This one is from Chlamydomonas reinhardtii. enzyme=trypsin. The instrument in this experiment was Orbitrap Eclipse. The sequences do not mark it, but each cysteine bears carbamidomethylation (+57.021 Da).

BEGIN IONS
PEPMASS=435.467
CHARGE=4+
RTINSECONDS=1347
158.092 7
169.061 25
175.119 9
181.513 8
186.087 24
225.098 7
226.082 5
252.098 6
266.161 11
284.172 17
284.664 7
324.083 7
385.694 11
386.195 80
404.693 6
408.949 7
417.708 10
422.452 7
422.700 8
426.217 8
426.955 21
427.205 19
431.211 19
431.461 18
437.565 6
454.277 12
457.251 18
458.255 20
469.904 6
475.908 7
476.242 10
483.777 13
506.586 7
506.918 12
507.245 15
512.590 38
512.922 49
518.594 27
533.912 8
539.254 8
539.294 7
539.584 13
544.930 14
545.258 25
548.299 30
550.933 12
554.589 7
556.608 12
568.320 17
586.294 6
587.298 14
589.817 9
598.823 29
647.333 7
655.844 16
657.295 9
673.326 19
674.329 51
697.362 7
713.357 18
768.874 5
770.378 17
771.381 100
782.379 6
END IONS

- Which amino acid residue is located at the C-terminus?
  Lysine, K.

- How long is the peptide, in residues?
  It has 15 residues.

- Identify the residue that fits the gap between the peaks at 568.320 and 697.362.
  Observed difference: 129.042. Matching residue: glutamate (E). Residue mass: 129.043.

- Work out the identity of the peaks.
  {"284.172": "y2 +HK", "454.277": "y4 +GL", "568.320": "y5 +N", "284.664": "y5++", "697.362": "y6 +E", "483.777": "y8++ +RL", "548.299": "y9++ +E", "598.823": "y10++ +T", "655.844": "y11++ +N", "437.565": "y11+++", "713.357": "y12++ +D", "475.908": "y12+++", "518.594": "y13+++ +Q", "556.608": "y14+++ +N", "417.708": "y14++++", "186.087": "b2 +AN", "266.161": "y2-H2O", "539.294": "y9-H2O++", "589.817": "y10-H2O++", "647.333": "y11-NH3++", "768.874": "y13-NH3++", "169.061": "b2-NH3", "158.092": "a2", "431.211": "precursor-NH3++++", "431.461": "precursor-NH3++++ iso1", "476.242": "y12+++ iso1"}

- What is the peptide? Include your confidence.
  ANQDNTERLENGLHK
Confidence: firm, 99%
Alternative assignments: none